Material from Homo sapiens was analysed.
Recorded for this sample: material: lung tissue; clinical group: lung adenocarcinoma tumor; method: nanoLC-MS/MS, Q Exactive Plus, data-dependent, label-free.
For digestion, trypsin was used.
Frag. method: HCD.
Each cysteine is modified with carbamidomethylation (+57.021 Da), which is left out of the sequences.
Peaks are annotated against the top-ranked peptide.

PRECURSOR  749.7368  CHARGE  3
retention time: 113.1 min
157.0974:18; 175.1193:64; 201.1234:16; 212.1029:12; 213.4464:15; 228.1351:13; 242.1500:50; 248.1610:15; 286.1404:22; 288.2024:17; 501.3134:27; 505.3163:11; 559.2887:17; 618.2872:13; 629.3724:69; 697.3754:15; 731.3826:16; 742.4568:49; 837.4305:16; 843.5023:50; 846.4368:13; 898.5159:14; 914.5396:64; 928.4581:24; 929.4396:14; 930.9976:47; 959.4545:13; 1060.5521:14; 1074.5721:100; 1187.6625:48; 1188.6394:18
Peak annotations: 175.1193 y1 +R | 288.2024 y2 +L | 501.3134 y4 +NV | 629.3724 y5 +Q | 742.4568 y6 +L | 843.5023 y7 +T | 914.5396 y8 +A | 1074.5721 y9 +C | 1187.6625 y10 +L | 242.1500 b2 +IQ | 618.2872 b5 +FND | 928.4581 b8-H2O | 929.4396 b8-NH3 | 201.1234 internal SL
Interpretation: IQFNDLQSLLCATLQNVLR with an M+1 precursor [high, 90%]
Protein match: Importin subunit beta-1 (KPNB1, Q14974) | Taxon: Homo sapiens | Neutral mass: 2246.189 Da (M+1 peak) | Residues the ladder does not order: I1-Q2, F3-D5, L6-L9, N16-V17